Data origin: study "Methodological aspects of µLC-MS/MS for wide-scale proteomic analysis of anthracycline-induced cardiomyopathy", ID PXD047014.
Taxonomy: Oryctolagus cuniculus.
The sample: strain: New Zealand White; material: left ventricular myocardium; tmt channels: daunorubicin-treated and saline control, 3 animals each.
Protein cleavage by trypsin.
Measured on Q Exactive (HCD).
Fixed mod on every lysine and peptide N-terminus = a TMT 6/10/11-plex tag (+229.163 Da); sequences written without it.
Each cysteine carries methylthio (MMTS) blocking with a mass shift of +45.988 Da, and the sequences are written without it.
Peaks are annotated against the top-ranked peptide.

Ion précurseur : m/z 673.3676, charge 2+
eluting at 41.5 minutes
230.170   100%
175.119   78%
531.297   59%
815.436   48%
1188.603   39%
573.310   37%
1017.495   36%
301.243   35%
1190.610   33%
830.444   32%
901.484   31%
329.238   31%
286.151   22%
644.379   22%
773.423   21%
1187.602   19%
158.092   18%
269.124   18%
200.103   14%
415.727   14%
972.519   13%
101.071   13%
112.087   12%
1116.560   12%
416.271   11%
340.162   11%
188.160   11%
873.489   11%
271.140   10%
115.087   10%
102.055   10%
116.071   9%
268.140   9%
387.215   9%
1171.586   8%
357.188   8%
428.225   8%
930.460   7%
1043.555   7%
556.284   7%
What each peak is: immonium Q = 101.071; immonium E = 102.055; immonium R-NH3 = 112.087; y1-NH3+ = 158.092; y1+ = 175.119; int. AQ = 200.103; tag ion = 230.170; int. AAQ = 271.140; y2-NH3+ = 286.151; a1+ = 301.243; b1+ = 329.238; y3-NH3+ = 357.188; b2+ = 416.271; y4-NH3+ = 428.225; b3+ = 531.297; y6-NH3+ = 556.284; y6+ = 573.310; b4+ = 644.379; b5+ = 773.423; y8+ = 815.436; b6+ = 830.444; a7+ = 873.489; b7+ = 901.484; y9+ = 930.460; b8+ = 972.519; y10+ = 1017.495; b9+ = 1043.555
Match: VSDLEGAAAQR, probability 0.99
Modified residues: only the fixed ones
Error: +0.5 ppm
Share of listed intensity explained: 78%
Cleavages seen: 10 of 10
Taxon: Oryctolagus cuniculus
Precursor neutral mass: 1344.721 Da
Stretches of unproven order: none